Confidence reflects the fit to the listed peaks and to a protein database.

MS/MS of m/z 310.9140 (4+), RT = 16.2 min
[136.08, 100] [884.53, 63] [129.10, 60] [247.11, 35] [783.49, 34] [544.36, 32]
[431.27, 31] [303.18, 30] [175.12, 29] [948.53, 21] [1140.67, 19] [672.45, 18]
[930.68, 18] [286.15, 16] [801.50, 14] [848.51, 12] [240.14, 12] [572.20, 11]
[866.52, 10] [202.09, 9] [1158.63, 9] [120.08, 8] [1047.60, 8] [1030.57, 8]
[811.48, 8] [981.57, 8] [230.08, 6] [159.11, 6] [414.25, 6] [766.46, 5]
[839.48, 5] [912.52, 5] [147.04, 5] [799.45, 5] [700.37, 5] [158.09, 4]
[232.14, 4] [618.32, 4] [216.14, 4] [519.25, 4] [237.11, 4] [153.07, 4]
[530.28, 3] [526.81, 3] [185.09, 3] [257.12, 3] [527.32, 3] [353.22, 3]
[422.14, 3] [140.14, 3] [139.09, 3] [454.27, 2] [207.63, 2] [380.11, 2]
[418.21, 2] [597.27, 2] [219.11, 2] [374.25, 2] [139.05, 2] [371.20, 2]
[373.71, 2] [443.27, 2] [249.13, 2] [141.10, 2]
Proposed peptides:
1. EYM[Oxidation]EKIKQR [99%]
Chemical formula: C53H89N15O17S; Error: -1.0 ppm; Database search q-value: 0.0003; Source protein: Histone deacetylase 2 (HDAC2, Q92769); Protein's organism: Homo sapiens; Observed mass: 1239.627 Da; Stretches of unproven order: none
Assignments:
  136.08 Imm-Y
  158.09 y_1-NH3
  175.12 y_1
  207.63 y_3-NH3²⁺
  216.14 y_3²⁺
  286.15 y_2-NH3
  303.18 y_2
  371.20 y_8³⁺
  414.25 y_3-NH3
  422.14 b_3-H2O
  431.27 y_3
  544.36 y_4
  672.45 y_5
  783.49 y_6-H2O
  801.50 y_6
  884.53 y_7-CH4SO
  948.53 y_7
  1047.60 y_8-CH4SO

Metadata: In terms of species, the sample is from Homo sapiens. Experimental condition: material: lung tumor tissue; clinical group: non-small cell lung carcinoma; extract: MHC class I immunoprecipitation (W6/32), eluted peptides. The peptides under study were measured in the absence of a protease digestion step. The instrument used was orbitrap.